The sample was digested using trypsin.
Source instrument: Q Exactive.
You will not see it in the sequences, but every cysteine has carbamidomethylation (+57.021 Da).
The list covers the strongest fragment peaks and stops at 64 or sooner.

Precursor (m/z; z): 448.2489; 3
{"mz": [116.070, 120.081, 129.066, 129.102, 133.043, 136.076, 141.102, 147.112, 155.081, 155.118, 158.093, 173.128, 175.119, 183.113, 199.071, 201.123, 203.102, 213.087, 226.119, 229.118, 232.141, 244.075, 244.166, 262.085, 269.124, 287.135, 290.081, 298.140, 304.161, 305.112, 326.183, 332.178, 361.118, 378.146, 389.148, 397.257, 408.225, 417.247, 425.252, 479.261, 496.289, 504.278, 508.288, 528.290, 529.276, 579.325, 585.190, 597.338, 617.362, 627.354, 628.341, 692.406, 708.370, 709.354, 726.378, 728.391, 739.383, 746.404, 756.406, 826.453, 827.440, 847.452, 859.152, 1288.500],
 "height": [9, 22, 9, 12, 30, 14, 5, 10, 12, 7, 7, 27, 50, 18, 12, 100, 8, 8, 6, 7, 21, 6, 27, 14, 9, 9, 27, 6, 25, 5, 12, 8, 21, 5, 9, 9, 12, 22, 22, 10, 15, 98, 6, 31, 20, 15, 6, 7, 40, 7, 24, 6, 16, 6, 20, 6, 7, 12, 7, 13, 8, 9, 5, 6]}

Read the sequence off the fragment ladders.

Given a precursor m/z of 448.2489 and a charge of 3+, the neutral mass equals 1341.725 Da.

y-ion ladder, read starting at the C-terminus, from H2O plus a proton (19.018):
y1 175.119: +156.101 = R
y2 304.161: +129.042 = E
y3 417.247: +113.086 = L/I
y4 504.278: +87.031 = S
y5 617.362: +113.084 = L/I
y6 746.404: +129.042 = E
y7 847.452: +101.048 = T
Remainder from the last y ion to MH+: 495.28 = a gap, not read here

Stepping through the b ions from the N-terminus, beginning from a proton (1.007):
b1 155.118: +154.111 = K with the terminal +26.02
b3 326.183: +171.065 = a gap consistent with G + N
b4 425.252: +99.069 = V
b5 496.289: +71.037 = A
b6 597.338: +101.049 = T
b7 726.378: +129.040 = E

Reading, N- to C-terminus: [Delta:H(2)C(2)]-K{171.065}VATELSLER (unresolved stretches are given as masses). Mass does not tell L from I, so L stands for either.

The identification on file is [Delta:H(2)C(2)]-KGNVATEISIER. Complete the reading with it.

The gap of 171.065 is GN, calculated 171.064.
Whole peptide: calculated 1341.725 Da, measured 1341.725.

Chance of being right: 85%
Labelled peaks:
y1: 175.12
y2: 304.16
y3: 417.25
y4: 504.28
y5: 617.36
y6: 746.40
y7: 847.45
b1: 155.12
b3: 326.18
b4: 425.25
b5: 496.29
b6: 597.34
b7: 726.38
y1-NH3: 158.09
y2-NH3: 287.14
y6-H2O: 728.39
b3-NH3²⁺: 155.08
b4-NH3: 408.23
b5-NH3: 479.26
b6-H2O: 579.33
b7-H2O: 708.37
b7-NH3: 709.35
a4: 397.26
int. IS-CO: 173.13
int. IS-H2O: 183.11
int. IS: 201.12